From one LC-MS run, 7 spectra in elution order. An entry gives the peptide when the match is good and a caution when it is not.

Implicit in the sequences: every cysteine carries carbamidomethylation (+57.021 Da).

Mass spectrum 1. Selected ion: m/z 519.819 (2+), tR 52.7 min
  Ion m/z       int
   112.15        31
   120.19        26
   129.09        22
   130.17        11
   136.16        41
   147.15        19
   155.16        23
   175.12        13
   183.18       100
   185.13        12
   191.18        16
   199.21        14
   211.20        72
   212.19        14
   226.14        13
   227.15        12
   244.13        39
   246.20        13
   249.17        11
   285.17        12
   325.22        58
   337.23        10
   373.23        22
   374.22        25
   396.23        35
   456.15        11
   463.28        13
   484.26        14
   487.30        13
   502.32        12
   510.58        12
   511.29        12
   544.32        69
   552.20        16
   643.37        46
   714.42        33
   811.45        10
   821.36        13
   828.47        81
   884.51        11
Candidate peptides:
* [Delta:H(2)C(2)]-LANAVGIGAVK | high, 85%
Peak assignments:
183.18 → a2
828.47 → y9
211.20 → b2
544.32 → y6
325.22 → b3
643.37 → y7
244.13 → y5^2
396.23 → b4
714.42 → y8
112.15 → a1
374.22 → y4
129.09 → y1-H2O
147.15 → y1
552.20 → b6
487.30 → y5
246.20 → y2
811.45 → y9-NH3

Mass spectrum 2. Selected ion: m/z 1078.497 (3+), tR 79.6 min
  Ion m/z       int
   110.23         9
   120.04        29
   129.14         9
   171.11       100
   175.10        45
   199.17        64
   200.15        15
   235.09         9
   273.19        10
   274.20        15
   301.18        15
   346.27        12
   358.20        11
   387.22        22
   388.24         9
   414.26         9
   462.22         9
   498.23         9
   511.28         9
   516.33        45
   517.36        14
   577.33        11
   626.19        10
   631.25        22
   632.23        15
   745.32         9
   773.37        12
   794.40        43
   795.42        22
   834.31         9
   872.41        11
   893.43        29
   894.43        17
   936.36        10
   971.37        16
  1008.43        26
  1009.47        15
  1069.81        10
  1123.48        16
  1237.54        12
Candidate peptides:
* VVFSSSNIHYLQGGSDGTM[Oxidation]NN[Deamidated]DVYDELVR | moderate, 80%
* VVFSSSNIHYLQGGSDGTM[Oxidation]N[Deamidated]NDVYDELVR | very low, 5%
Peak assignments for the leading candidate:
171.11 → a2
199.17 → b2
516.33 → y4
175.10 → y1
794.40 → y6
120.04 → immonium F
893.43 → y7
1008.43 → y8
631.25 → y5
387.22 → y3
795.42 → y6 13C
894.43 → y7 13C
971.37 → b9
1123.48 → y9
1009.47 → y8 13C
274.20 → y2
517.36 → y4 13C
346.27 → b3
1237.54 → y10
834.31 → b8
745.32 → b14^2
498.23 → y4-H2O

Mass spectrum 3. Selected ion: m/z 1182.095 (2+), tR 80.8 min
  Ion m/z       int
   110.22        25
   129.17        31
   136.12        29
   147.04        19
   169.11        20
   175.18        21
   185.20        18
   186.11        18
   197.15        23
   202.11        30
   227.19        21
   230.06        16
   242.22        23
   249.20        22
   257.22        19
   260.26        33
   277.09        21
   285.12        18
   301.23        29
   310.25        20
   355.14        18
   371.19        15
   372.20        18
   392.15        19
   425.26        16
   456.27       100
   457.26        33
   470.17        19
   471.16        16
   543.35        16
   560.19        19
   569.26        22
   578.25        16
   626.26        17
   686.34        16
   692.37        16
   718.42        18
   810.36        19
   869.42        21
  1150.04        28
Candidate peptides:
* YLDNADAVLAM[Oxidation]YHDQGLPVLK at M+1 | high, 90%
Peak assignments:
456.27 → y4
260.26 → y2
457.26 → y4 13C
129.17 → y1-H2O
242.22 → y2-H2O
569.26 → y5
249.20 → a2
869.42 → y8
277.09 → b2
147.04 → y1
392.15 → b3
560.19 → b5-NH3
626.26 → y6
692.37 → b6

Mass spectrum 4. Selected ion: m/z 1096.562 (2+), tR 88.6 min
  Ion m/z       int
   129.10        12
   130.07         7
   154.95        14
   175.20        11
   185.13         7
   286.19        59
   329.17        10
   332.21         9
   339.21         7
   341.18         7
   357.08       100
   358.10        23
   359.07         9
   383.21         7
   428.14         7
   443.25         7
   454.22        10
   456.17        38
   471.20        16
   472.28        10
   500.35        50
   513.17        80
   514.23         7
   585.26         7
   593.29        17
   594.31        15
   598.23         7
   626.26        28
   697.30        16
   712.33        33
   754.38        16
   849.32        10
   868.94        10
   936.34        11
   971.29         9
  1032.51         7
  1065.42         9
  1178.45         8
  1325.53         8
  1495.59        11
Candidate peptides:
* [Delta:H(2)C(2)]-AGMAVGLAGLFLESHPDPANAK | high, 90%
Peak assignments:
357.08 → b4
513.17 → b6
286.19 → b3
500.35 → y5
456.17 → b5
712.33 → y7
626.26 → b7
358.10 → b4 13C
754.38 → b9
697.30 → b8
154.95 → b2
129.10 → y1-H2O
936.34 → y9
1495.59 → y14
868.94 → y17^2
329.17 → a4
849.32 → y8
332.21 → y3
1065.42 → y10
1178.45 → y11
1325.53 → y12
428.14 → a5
339.21 → b4-H2O
514.23 → b6 13C

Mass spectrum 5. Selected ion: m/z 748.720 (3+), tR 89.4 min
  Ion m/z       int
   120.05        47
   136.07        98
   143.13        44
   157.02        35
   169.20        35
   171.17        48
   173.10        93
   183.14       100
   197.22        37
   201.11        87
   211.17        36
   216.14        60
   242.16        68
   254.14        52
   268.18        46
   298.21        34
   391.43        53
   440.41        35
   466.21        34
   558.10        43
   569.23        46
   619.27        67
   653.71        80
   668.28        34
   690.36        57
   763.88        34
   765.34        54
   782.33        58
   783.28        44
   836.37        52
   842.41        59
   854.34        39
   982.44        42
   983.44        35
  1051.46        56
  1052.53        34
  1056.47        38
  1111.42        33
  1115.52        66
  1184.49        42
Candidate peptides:
* SLPVGFM[Oxidation]AYPISQAADITAFK at M+1 | high, 90%
Peak assignments:
183.14 → y3^2 or b2-H2O
136.07 → immonium Y
173.10 → a2
201.11 → b2
1051.46 → y10
765.34 → y7
836.37 → y8
120.05 → immonium F
982.44 → b9
1052.53 → y10 13C
298.21 → b3
466.21 → y4

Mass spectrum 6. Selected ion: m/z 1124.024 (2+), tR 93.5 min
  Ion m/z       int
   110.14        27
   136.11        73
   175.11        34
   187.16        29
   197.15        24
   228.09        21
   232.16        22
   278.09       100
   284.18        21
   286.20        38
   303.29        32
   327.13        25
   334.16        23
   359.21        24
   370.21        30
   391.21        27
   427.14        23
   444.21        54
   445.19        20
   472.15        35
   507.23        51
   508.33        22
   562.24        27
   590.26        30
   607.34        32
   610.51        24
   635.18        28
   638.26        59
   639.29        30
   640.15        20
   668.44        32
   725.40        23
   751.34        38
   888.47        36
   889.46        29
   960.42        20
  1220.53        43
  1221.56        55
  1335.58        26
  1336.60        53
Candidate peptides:
* GEDGLYYLN[Deamidated]GGFAHIMGFAGR at M+1 | high, 90%
Peak assignments:
136.11 → immonium Y
638.26 → y6
444.21 → a5
507.23 → y5
1220.53 → y12
751.34 → y7
888.47 → y8
472.15 → b5
175.11 → y1
668.44 → y13^2
303.29 → y3
639.29 → y6 13C
187.16 → b2
635.18 → b6
110.14 → immonium H
1335.58 → y13
359.21 → b4
508.33 → y5 13C
232.16 → y2
284.18 → b3-H2O

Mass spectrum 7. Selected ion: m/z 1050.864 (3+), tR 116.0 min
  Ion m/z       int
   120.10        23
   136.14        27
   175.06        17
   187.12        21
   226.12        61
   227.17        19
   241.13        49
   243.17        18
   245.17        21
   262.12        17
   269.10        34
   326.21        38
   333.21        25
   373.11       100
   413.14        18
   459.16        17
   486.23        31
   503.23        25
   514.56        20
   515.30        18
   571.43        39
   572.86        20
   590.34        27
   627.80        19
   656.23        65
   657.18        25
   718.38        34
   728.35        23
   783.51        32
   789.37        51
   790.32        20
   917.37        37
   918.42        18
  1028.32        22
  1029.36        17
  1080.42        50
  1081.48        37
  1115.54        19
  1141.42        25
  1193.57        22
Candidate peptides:
* [Delta:H(2)C(2)]-ELGSNEPFQLLETTPQFIYQAQSGLTGR | high, 90%
Peak assignments:
656.23 → b6
789.37 → y8
1080.42 → y10
241.13 → a2
571.43 → b10^2
326.21 → b3
917.37 → y9
1081.48 → y10 13C
269.10 → b2
718.38 → y7
783.51 → y14^2
486.23 → y5-NH3
136.14 → immonium Y
590.34 → y6
657.18 → b6 13C
503.23 → y5
1141.42 → b10
333.21 → y3
120.10 → immonium F
1028.32 → b9
1193.57 → y11
790.32 → y8 13C
627.80 → b11^2
918.42 → y9 13C
413.14 → b4
459.16 → y9^2
175.06 → y1
1029.36 → b9 13C

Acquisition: The material is from Salmonella phage SPN3US. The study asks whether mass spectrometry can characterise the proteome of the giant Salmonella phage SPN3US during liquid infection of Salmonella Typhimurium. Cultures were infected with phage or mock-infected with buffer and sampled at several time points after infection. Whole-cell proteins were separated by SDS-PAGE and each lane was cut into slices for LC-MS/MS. Sample details: material: cells; medium: M9CA medium with glucose. The proteins underwent trypsin digestion. The peptides were measured on Orbitrap Fusion Lumos. Fragment m/z values are accurate only to about 0.5.